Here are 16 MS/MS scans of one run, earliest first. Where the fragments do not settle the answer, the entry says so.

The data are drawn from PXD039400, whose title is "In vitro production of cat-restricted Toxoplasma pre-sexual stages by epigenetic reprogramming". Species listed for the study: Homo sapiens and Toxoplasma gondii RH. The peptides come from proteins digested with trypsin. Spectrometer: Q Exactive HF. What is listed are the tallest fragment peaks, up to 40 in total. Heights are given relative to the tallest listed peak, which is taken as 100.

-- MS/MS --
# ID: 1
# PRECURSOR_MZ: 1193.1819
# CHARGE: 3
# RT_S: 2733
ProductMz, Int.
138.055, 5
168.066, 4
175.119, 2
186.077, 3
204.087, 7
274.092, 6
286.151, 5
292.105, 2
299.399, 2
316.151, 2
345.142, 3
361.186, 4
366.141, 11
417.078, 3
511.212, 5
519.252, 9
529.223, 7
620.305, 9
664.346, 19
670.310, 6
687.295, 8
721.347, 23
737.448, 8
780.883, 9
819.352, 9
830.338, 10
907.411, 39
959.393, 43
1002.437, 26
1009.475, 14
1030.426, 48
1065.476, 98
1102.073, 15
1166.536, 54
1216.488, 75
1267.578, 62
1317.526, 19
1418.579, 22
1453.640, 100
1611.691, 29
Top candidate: REPGETC[Carbamidomethyl]EAGETTGTGETTGTGETTGTGETTGTGER via the M+2 peak
Match confidence: 99%
Matched peaks: 175.119 y1, 286.151 b2, 345.142 int. GTGE, 361.186 y3, 519.252 y5, 620.305 y6, 670.310 b6, 721.347 y7, 830.338 b7, 907.411 y9, 959.393 b8, 1002.437 a9, 1030.426 b9, 1065.476 y11, 1166.536 y12, 1216.488 b11, 1267.578 y13, 1317.526 b12, 1418.579 b13, 1453.640 y15, 1611.691 y17

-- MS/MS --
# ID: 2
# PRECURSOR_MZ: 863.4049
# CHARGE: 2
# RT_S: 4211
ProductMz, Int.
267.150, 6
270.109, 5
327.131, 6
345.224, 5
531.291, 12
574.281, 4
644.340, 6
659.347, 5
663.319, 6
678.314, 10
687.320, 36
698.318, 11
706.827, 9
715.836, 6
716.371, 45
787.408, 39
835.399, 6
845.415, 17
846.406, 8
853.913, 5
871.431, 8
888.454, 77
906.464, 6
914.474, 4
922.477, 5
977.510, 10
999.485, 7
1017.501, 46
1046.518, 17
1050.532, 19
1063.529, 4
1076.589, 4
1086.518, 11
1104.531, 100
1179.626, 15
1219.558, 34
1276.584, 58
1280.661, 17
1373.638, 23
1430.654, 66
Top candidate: FFGPGDSETAGQGEGLR via the M+1 peak
Match confidence: 99%
Matched peaks: 267.150 a2, 270.109 int. PGD, 327.131 int. GPGD, 345.224 y3, 531.291 y5, 659.347 y6, 678.314 y14-H2O++, 687.320 y14++, 706.827 y15-H2O++, 715.836 y15++, 716.371 y7, 787.408 y8, 871.431 y9-NH3, 888.454 y9, 999.485 y10-H2O, 1017.501 y10, 1086.518 y11-H2O, 1104.531 y11, 1219.558 y12, 1276.584 y13, 1373.638 y14, 1430.654 y15

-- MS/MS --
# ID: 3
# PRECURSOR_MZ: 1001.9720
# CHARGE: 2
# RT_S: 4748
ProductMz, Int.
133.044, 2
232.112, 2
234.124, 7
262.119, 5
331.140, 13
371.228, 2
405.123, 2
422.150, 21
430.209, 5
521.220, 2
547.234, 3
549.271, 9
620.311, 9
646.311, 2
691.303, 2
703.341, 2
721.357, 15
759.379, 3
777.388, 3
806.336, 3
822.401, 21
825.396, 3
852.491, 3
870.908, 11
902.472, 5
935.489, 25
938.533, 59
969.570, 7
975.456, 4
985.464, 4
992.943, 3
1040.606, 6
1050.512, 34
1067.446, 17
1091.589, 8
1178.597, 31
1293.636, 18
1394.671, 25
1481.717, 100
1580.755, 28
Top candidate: NFC[Carbamidomethyl]VSTDKDITTAC[Carbamidomethyl]ELK via the M+1 peak
Match confidence: 99%
Matched peaks: 133.044 Imm-C(cam), 234.124 a2, 262.119 b2, 371.228 y3-H2O, 405.123 b3-NH3, 422.150 b3, 521.220 b4, 549.271 y4, 620.311 y5, 703.341 y6-H2O, 721.357 y6, 822.401 y7, 870.908 y15++, 935.489 y8, 992.943 prec-NH3++, 1050.512 y9, 1067.446 b9, 1178.597 y10, 1293.636 y11, 1394.671 y12, 1481.717 y13

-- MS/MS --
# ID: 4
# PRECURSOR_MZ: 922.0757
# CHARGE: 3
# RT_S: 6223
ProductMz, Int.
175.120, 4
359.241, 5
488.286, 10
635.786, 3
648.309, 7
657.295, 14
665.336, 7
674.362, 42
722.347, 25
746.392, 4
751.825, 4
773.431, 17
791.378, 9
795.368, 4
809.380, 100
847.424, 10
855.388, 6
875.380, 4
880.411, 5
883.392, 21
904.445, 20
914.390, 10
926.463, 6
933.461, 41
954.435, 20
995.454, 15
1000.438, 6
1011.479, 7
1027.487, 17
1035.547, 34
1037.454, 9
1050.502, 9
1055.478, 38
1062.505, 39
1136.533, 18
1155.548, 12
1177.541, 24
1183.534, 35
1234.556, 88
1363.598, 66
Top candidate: GGQEERPEATQSEEGDEC[Carbamidomethyl]VWEAIR via the M+2 peak
Match confidence: 99%
Matched peaks: 175.120 y1, 359.241 y3, 488.286 y4, 635.786 b12++, 657.295 b6, 674.362 y5, 773.431 y6, 883.392 b8, 933.461 y7, 954.435 b9, 1027.487 a10, 1055.478 b10, 1062.505 y8, 1155.548 a11, 1177.541 y9, 1183.534 b11, 1234.556 y10, 1363.598 y11

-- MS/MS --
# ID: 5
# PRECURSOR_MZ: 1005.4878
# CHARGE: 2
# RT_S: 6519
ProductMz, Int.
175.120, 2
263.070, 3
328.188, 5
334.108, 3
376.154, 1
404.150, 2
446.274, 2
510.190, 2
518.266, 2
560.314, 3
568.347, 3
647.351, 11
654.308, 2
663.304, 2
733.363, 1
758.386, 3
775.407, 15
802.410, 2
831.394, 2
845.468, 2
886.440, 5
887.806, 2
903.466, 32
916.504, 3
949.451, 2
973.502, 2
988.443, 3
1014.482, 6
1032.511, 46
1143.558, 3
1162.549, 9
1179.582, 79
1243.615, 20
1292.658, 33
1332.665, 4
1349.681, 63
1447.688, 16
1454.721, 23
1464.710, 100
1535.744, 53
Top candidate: VLDM[Oxidation]AN[Deamidated]GLFEQQSNSLAR
Match confidence: 99%
Matched peaks: 175.120 y1, 263.070 int. DM[Oxidation], 328.188 b3, 334.108 int. DM[Oxidation]A, 376.154 int. LDM[Oxidation], 446.274 y4, 518.266 int. LFEQ, 560.314 y5, 647.351 y6, 654.308 b7-CH4SO, 758.386 y7-NH3, 775.407 y7, 831.394 b8, 886.440 y8-NH3, 903.466 y8, 1032.511 y9, 1162.549 y10-NH3, 1179.582 y10, 1292.658 y11, 1332.665 y12-NH3, 1349.681 y12, 1447.688 y13-NH3, 1464.710 y13, 1535.744 y14

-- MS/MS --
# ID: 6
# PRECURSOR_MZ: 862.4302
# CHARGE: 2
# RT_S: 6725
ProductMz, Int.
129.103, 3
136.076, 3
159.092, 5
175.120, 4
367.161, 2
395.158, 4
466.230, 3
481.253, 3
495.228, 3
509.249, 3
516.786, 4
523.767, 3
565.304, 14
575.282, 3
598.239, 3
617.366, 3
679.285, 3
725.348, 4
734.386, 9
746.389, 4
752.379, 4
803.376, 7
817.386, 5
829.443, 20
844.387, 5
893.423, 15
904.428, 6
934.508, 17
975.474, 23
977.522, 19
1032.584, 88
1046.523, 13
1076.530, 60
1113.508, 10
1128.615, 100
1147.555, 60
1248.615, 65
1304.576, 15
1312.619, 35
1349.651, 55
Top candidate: VSWTTATDNEELLSR via the M+2 peak
Match confidence: 99%
Matched peaks: 159.092 Imm-W, 175.120 y1, 575.282 b5, 617.366 y5, 803.376 y14-NH3++, 844.387 b8-H2O, 975.474 y8, 1076.530 y9, 1147.555 y10, 1248.615 y11, 1349.651 y12

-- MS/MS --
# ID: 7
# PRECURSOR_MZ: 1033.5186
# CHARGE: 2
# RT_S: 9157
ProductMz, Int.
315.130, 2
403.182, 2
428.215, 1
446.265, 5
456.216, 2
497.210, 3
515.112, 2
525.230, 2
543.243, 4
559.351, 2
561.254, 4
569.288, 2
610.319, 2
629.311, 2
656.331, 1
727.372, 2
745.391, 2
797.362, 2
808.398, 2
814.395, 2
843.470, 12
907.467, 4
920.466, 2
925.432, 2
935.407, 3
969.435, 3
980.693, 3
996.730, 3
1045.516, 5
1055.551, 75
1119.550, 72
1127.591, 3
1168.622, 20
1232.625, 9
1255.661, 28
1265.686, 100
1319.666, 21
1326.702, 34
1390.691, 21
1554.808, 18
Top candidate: SASSIDIASLPDVSQM[Oxidation]ASIR via the M+2 peak
Match confidence: 90%
Matched peaks: 315.130 b4-H2O, 403.182 int. SSID, 428.215 b5-H2O, 446.265 y4, 543.243 b6-H2O, 561.254 b6, 656.331 b7-H2O, 727.372 b8-H2O, 808.398 y7, 814.395 b9-H2O, 843.470 y8-CH4SO, 907.467 y8, 1055.551 y10-CH4SO, 1119.550 y10, 1232.625 y11, 1255.661 y12-CH4SO, 1319.666 y12, 1326.702 y13-CH4SO, 1390.691 y13, 1554.808 y15-CH4SO

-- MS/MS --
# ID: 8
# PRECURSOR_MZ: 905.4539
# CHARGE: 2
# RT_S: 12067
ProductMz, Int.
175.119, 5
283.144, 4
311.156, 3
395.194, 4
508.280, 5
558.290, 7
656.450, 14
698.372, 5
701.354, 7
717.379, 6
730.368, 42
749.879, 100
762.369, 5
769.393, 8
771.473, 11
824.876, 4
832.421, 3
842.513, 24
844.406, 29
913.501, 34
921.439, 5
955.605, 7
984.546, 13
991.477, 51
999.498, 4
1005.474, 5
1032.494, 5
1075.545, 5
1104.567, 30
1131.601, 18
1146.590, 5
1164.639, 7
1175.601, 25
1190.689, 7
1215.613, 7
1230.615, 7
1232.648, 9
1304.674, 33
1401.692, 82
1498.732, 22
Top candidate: FYPPEALFNPQLC[Carbamidomethyl]GR via the M+1 peak
Match confidence: 90%
Matched peaks: 175.119 y1, 283.144 a2, 395.194 int. PPEA, 508.280 int. PPEAL, 558.290 int. PEALF, 701.354 y12++, 730.368 y6, 749.879 y13++, 844.406 y7, 991.477 y8, 1104.567 y9, 1175.601 y10, 1401.692 y12, 1498.732 y13

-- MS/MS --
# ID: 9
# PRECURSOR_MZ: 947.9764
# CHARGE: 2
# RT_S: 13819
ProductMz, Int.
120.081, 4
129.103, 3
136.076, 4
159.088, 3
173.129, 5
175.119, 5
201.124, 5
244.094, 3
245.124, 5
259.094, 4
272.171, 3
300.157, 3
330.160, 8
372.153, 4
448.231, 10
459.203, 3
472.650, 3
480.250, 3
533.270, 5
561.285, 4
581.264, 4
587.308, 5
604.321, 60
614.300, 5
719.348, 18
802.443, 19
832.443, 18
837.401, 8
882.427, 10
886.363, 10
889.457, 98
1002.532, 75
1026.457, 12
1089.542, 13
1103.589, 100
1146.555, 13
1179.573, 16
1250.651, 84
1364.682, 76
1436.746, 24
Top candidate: SIEEANFTLGLDGVSWR via the M+1 peak
Match confidence: 99%
Matched peaks: 120.081 Imm-F, 173.129 a2, 175.119 y1, 201.124 b2, 259.094 int. EE, 330.160 b3, 448.231 y3, 459.203 b4, 604.321 y5, 719.348 y6, 832.443 y7, 889.457 y8, 1002.532 y9, 1103.589 y10, 1250.651 y11, 1364.682 y12

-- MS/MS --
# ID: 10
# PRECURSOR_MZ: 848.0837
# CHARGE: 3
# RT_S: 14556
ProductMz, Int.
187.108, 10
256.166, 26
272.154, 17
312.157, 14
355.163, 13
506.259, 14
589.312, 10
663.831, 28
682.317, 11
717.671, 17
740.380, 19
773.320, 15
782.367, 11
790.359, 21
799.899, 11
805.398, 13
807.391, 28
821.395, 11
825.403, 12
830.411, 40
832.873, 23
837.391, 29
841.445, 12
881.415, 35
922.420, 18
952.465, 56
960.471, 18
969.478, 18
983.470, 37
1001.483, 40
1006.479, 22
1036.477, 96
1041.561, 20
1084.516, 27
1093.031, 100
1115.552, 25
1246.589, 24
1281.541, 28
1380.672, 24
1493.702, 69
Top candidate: SVEGRPM[Oxidation]FVSPC[Carbamidomethyl]VDKSKNPDFK via the M+2 peak
Match confidence: 45%
Matched peaks: 187.108 b2, 355.163 b4-H2O, 506.259 y4, 589.312 y10++, 682.317 b12++, 952.465 b17-NH3++, 1001.483 b9-H2O, 1006.479 y17++, 1084.516 y18++

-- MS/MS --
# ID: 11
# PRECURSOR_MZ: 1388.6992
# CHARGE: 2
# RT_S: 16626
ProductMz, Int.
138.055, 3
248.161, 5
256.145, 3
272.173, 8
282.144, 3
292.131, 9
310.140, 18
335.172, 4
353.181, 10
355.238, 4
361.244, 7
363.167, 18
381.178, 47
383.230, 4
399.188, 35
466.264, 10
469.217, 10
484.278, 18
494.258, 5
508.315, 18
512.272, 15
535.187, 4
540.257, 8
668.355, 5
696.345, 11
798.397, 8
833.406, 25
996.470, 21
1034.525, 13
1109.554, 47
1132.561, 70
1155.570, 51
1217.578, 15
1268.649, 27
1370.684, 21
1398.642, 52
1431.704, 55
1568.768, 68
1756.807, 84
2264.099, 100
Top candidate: EPTAIPWGQAGVHYIC[Carbamidomethyl]ESTGIFLTK via the M+1 peak
Match confidence: 90%
Matched peaks: 248.161 y2, 310.140 b3-H2O, 361.244 y3, 381.178 b4-H2O, 383.230 int. PTAI, 399.188 b4, 469.217 int. PWGQ, 484.278 a5, 494.258 b5-H2O, 508.315 y4, 512.272 b5, 540.257 int. PWGQA, 1132.561 y20++, 1155.570 y10, 1268.649 y11, 1431.704 y12, 1568.768 y13, 2264.099 y20

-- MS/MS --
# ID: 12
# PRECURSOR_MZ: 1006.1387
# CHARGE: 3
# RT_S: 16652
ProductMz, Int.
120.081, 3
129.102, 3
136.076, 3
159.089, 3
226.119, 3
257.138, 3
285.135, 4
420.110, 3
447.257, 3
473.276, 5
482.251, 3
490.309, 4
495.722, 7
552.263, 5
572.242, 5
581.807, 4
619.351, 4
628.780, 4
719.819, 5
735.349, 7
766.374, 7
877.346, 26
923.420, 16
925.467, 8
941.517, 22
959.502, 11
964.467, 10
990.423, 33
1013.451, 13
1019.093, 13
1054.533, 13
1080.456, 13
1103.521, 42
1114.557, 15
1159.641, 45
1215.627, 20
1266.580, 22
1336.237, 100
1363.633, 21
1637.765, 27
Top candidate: HFEDAYNLLYILC[Carbamidomethyl]GEDHDYTVAAGTK via the M+1 peak
Match confidence: 90%
Matched peaks: 120.081 Imm-F, 129.102 y1-H2O, 136.076 Imm-Y, 257.138 a2, 285.135 b2, 447.257 y5, 495.722 b8++, 552.263 b9++, 877.346 b7, 925.467 y9, 990.423 b8, 1103.521 b9, 1266.580 b10, 1363.633 y13

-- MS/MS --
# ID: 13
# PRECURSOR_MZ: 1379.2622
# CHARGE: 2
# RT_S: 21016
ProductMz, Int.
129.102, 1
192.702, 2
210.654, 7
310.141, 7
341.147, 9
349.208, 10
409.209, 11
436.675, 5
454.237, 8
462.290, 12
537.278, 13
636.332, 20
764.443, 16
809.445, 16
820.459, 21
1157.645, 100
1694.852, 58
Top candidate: KLPPDVQVALFSATMPQDILELTTK via the M+2 peak
Match confidence: 60%
Matched peaks: 129.102 y1-H2O, 310.141 int. PPD, 341.147 int. PQD, 349.208 y3, 409.209 int. PPDV, 462.290 y4, 636.332 int. PPDVQV, 1157.645 y10, 1694.852 y15

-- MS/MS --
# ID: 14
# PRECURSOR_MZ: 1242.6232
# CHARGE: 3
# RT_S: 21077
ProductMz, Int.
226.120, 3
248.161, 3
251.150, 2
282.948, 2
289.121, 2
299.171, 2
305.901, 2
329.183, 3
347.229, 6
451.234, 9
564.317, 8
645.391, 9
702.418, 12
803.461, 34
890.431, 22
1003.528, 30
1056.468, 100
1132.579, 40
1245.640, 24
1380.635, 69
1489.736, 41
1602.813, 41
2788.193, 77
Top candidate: LHEALFDDDPQVTINAIC[Carbamidomethyl]ALN[Deamidated]ELEAETGGLQVTK
Match confidence: 60%
Also possible: LHEALFDDDPQVTINAIC[Carbamidomethyl]ALNELEAETGGLQVTK via the M+1 peak (confidence 30%)
Matched peaks (best match): 226.120 b4++, 248.161 y2, 251.150 b2, 299.171 int. INA, 329.183 int. QVT, 347.229 y3, 451.234 b4, 564.317 b5, 645.391 y6, 702.418 y7, 803.461 y8, 890.431 b16++, 1003.528 y10, 1056.468 b9, 1132.579 y11, 1380.635 b12, 1489.736 y14, 1602.813 y15

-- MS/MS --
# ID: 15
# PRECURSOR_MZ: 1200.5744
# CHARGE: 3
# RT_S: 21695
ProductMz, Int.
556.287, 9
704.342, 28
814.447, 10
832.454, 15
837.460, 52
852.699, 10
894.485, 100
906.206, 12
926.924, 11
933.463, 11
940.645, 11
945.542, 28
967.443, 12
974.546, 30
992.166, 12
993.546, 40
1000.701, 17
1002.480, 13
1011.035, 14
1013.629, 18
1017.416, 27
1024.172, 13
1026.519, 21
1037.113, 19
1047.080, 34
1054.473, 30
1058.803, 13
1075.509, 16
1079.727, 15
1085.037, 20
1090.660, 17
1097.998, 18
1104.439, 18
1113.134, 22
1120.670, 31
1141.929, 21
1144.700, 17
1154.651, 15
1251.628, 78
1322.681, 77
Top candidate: LMEEDEDKETVGDAC[Carbamidomethyl]VALGTLAEEVGPAIFFSR via the M+1 peak
Match confidence: 60%
Matched peaks: 556.287 y4, 837.460 y7, 894.485 y8, 993.546 y9, 1251.628 y11, 1322.681 y12

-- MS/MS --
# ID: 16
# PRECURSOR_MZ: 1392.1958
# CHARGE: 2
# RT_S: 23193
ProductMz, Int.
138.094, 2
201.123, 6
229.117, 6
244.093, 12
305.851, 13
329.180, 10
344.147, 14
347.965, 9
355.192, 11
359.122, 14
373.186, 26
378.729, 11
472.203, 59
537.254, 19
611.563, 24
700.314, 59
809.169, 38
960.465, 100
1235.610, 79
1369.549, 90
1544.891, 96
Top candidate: GADLDIDIPFQYLTFILNDDDQLK via the M+1 peak
Match confidence: 55%
Also possible: GADLDIDIPFQ[Deamidated]YLTFILNDDDQLK (confidence 5%)
Matched peaks (best match): 244.093 b3, 344.147 int. DLD, 359.122 int. DDQ, 373.186 int. PFQ, 472.203 b5, 700.314 b7, 960.465 y8